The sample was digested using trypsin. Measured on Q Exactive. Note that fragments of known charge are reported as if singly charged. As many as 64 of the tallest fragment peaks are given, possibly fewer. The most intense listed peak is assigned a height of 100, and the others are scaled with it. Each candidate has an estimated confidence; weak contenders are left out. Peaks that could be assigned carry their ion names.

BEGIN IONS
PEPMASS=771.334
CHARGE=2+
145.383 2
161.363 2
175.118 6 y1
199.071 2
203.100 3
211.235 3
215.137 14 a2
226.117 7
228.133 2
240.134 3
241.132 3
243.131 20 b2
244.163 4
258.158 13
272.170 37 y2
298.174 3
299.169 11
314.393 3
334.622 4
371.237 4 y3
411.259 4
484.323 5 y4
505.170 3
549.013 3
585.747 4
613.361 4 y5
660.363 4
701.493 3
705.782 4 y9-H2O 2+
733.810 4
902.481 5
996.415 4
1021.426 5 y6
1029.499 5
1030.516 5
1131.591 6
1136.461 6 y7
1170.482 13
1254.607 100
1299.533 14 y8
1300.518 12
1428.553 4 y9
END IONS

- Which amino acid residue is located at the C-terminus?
  Arginine [R].

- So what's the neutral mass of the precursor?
  Multiplying (m/z − 1.00728) by 2 gives a neutral mass of 1540.653 Da.

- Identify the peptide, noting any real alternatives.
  {"IEYDC[Glutathione]ELVPR": 0.90}